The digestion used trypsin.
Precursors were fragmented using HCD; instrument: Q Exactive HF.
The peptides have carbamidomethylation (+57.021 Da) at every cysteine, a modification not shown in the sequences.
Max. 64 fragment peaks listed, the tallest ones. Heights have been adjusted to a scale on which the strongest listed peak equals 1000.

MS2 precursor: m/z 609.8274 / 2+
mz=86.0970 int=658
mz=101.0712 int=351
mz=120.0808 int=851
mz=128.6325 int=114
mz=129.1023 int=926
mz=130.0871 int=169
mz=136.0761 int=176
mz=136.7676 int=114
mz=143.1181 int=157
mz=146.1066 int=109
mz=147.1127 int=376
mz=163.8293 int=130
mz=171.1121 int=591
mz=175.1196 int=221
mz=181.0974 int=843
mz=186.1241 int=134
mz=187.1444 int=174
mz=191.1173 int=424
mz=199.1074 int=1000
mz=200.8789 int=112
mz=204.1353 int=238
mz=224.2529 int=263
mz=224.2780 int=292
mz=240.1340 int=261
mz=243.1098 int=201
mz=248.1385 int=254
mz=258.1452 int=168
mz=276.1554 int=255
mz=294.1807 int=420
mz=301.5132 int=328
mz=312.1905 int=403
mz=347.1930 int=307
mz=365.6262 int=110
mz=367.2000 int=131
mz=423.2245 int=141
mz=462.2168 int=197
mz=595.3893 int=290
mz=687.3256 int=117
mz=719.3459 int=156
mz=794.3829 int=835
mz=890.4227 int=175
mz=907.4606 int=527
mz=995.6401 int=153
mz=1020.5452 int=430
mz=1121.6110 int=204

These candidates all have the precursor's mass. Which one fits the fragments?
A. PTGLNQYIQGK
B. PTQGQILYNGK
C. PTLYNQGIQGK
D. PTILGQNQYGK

Candidate D: PTILGQNQYGK. Count the b and y ions that match: 5 for A, 5 for B, 7 for C and 9 for D.

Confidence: 99%
Peak identities:
86.0970  immonium L/I
101.0712  immonium Q
129.1023  y1-H2O
130.0871  y1-NH3
136.0761  immonium Y
147.1127  y1
171.1121  a2
181.0974  b2-H2O
186.1241  y2-H2O
199.1074  b2
204.1353  y2
243.1098  QN internal
294.1807  b3-H2O
312.1905  b3
367.2000  y3
794.3829  y7
890.4227  y8-NH3
907.4606  y8
1020.5452  y9
1121.6110  y10